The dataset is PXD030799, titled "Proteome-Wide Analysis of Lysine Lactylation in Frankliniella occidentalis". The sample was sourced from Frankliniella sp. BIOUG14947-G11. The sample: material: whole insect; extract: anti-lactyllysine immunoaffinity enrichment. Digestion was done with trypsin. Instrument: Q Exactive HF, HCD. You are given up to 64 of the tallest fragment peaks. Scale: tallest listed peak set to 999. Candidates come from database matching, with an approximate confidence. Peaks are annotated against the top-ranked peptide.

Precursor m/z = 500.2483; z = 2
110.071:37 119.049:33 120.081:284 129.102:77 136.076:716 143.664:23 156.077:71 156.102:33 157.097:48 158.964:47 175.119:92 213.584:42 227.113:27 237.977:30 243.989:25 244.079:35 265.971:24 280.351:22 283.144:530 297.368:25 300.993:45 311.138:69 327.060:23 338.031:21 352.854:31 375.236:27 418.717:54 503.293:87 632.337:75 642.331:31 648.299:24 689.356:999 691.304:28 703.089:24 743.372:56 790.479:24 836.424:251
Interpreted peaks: 175.119: y1, 375.236: y2, 503.293: y3, 632.337: y4, 689.356: y5, 836.424: y6, 418.717: y6^2, 311.138: b2, 283.144: a2, 120.081: Imm-F, 136.076: Imm-Y
Matches:
#1 YFGEQK[Lactyl]R [probable, 90%]
Mods: lactylation on K6; Precursor mass error: -0.1 ppm; Intensity explained: 78%; Cleavages seen: 6 of 6; Precursor neutral mass: 998.482 Da